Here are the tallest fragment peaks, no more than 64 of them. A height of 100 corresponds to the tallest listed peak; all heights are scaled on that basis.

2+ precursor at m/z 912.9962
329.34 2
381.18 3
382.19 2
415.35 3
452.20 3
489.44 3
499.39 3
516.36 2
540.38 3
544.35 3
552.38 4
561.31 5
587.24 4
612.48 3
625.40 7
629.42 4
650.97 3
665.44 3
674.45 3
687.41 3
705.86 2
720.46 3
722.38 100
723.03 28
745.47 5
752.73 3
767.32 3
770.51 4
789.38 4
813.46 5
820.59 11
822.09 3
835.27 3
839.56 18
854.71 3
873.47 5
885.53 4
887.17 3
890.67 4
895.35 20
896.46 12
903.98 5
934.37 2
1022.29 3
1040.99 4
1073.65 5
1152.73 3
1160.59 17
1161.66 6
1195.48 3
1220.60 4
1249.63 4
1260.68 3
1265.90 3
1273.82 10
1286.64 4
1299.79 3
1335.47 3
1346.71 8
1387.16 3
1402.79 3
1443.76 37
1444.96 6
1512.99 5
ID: TALEHISSIQALAGNTAK, 99%
Modifications: none
Chemical formula: C78H133N23O27
Mass error: +2.0 ppm
Explained intensity: 20%
Source protein: HEAT repeat-containing protein 6 (HEATR6, A0A8C0Q218)
Protein positions: 1134-1151
Order taken from the database: T1-L3, E4-H5, A13-K18
Peak labels: 561.31 is y6, 674.45 is y7, 745.47 is y8, 873.47 is y9, 1073.65 is y11, 1160.59 is y12, 1273.82 is y13, 770.51 is y15^2+, 552.38 is b5, 665.44 is b6, 839.56 is b8, 544.35 is y6-17, 1161.66 is y12 iso1

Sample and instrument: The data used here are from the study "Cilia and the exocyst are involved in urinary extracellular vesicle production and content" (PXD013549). The sample comes from Canis lupus familiaris. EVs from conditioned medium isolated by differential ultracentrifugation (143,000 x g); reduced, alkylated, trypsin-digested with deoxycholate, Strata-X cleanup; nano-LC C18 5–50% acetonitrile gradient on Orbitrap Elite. Experimental condition: strain: MDCK; material: extracellular vesicles from conditioned medium; medium: MEM with 5% exosome-depleted FBS; extract: ultracentrifugation pellet, tryptic digest. Digestion enzyme: trypsin. Spectrometer: LTQ Orbitrap Elite. Expect fragment mass errors of up to 0.5 m/z.